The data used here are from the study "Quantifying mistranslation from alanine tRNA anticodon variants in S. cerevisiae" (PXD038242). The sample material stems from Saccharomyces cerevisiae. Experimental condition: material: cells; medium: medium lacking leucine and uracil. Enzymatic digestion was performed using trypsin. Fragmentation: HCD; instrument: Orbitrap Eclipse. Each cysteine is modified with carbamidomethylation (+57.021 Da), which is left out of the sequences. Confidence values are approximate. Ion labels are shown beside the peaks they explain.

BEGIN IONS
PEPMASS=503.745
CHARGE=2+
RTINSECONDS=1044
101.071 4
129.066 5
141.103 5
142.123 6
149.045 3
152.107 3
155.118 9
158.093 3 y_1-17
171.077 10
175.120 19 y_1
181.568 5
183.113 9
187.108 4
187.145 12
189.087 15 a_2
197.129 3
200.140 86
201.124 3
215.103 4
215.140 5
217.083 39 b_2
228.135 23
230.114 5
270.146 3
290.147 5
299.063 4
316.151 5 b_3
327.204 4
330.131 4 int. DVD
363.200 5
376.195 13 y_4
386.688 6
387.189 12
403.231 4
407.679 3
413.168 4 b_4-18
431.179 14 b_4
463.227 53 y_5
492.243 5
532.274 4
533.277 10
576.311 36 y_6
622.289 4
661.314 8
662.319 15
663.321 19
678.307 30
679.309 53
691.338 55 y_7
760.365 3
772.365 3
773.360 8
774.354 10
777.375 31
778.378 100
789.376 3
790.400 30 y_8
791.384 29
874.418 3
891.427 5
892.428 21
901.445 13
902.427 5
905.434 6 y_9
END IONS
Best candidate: TDVDISGSGR
Confidence: 0.99
Lower-ranked matches: none found
Mods: none; Monoisotopic mass: 1005.4727 Da; Share of listed intensity explained: 32%; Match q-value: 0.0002; From protein: PAB1-binding protein 1 (PBP1, P53297); Location: 173-182; Residues the ladder does not order: G7-G9
Likely also present: LTQEEIDR (2+), giving b_2 = 215.140, y_2 = 290.147, y_3 = 403.231, y_4 = 532.274, y_5 = 661.314, y_6 = 789.376